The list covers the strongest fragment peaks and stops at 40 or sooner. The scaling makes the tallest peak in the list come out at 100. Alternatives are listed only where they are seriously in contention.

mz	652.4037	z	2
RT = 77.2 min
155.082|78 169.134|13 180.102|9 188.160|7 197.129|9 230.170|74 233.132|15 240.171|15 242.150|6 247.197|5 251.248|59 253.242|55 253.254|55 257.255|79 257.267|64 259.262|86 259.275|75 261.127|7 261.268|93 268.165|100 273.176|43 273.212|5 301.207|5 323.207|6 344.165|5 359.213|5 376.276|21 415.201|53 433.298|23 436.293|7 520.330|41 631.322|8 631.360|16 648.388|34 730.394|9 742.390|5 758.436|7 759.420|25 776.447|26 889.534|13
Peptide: (tmt)-ASENVVVK(tmt) (0.75)
Neutral mass: 1302.793 Da
Fragment matches: 230.170: intact tag, 273.212: a1, 301.207: b1, 376.276: y1, 631.322: b4, 730.394: b5

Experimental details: This sample is of Mytilus galloprovincialis origin. The sample: material: oocytes; multiplexed conditions: seawater control, DMSO 1.5 M, ethylene glycol 1.5 M, each cryoprotectant with flash freezing or monitored slow freezing; fraction: 4. Digestion: trypsin. Instrument | LTQ Orbitrap Elite.